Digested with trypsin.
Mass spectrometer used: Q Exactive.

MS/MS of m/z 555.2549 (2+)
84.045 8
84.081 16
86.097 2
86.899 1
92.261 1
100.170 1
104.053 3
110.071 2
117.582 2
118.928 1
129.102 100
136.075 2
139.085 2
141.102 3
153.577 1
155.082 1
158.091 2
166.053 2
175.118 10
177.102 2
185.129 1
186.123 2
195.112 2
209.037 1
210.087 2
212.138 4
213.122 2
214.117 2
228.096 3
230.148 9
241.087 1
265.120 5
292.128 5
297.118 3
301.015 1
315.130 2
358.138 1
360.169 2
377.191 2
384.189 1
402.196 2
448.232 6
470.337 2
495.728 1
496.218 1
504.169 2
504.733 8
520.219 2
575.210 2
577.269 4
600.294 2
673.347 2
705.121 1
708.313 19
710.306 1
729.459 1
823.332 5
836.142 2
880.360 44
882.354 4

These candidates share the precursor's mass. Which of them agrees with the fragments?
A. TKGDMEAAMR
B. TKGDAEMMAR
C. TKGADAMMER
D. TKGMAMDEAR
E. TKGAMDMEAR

A, that is, TKGDMEAAMR. Matching the b and y ions to the spectrum gives 10 for A, 8 for B, 5 for C, 5 for D and 5 for E.

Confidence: 99%
Fragment assignments:
mz,ion
84.045,imm. E-H2O
84.081,imm. K-NH3
104.053,imm. M
158.091,y1-NH3
175.118,y1
212.138,b2-H2O
213.122,b2-NH3
230.148,b2
360.169,y3-NH3
377.191,y3
384.189,b4-H2O
402.196,b4
448.232,y4
495.728,y9-H2O^2
496.218,y9-NH3^2
504.733,y9^2
577.269,y5
708.313,y6
823.332,y7
880.360,y8